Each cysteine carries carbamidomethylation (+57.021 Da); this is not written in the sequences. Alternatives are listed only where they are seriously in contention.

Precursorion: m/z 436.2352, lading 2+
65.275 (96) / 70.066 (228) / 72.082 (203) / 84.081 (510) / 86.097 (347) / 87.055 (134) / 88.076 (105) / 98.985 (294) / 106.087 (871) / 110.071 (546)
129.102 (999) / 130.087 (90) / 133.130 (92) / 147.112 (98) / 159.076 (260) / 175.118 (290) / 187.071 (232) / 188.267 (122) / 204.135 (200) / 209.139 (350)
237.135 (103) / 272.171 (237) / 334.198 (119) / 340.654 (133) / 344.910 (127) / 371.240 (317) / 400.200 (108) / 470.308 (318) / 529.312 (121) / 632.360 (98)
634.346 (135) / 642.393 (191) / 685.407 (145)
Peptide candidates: {"GENTVVPR": "99%"}
Mods: none
Elemental formula: C36H62N12O13
Calculated mass: 870.4559 Da
Error: -0.1 ppm
Share of listed intensity explained: 28%
Bonds covered: 5 of 7
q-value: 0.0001
Protein match: DNA-directed RNA polymerase subunit beta (rpoB, A0ABM5M3Q1)
Position in protein: 598-605
Organism: Bacillus atrophaeus
Stretches of unproven order: G1-E2, N3-T4
Annotated peaks: immonium P (70.066) | immonium V (72.082) | immonium N (87.055) | a2 (159.076) | y1 (175.118) | b2 (187.071) | y2 (272.171) | y6-H2O²⁺ (334.198) | y3 (371.240) | y4 (470.308)

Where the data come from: The sample was sourced from Bacillus atrophaeus ATCC 9372. Recorded for this sample: strain: ATCC 9372; material: spores; extract: SDS-PAGE single band, trypsin digest. Protease used: trypsin. The experiment used Q Exactive HF as its mass spectrometer.